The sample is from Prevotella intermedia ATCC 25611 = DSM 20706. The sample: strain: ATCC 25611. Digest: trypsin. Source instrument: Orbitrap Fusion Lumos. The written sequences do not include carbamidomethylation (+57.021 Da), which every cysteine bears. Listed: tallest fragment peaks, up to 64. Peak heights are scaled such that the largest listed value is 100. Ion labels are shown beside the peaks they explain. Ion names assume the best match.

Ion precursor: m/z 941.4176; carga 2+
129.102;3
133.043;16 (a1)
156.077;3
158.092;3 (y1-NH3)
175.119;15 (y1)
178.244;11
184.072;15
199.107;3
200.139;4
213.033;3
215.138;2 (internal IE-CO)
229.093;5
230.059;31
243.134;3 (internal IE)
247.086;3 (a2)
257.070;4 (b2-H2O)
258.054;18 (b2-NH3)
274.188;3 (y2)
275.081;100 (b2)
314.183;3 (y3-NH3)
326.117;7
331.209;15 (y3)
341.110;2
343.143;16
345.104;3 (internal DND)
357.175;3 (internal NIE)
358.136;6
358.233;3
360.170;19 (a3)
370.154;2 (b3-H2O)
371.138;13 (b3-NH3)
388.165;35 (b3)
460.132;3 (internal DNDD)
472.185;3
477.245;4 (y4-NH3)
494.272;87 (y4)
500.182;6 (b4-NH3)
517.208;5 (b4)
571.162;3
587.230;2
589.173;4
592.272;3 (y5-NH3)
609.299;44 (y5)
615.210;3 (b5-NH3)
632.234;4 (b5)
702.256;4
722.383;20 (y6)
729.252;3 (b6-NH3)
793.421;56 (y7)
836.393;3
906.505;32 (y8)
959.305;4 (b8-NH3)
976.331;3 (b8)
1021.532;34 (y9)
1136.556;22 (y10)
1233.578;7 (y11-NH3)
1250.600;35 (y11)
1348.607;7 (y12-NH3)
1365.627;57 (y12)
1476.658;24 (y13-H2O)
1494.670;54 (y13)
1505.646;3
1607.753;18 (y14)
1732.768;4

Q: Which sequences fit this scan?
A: {"CNIEDNDDIAIDYGVR": "99%"}

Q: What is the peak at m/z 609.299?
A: That's y5 at m/z 609.299, in other words the last 5 residues (DYGVR), charge 1+.

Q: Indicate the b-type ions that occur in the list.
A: b2, b3, b4, b5 and b8.

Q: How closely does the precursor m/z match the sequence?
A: That is an error of -0.2 ppm, since the calculated m/z is 941.4178.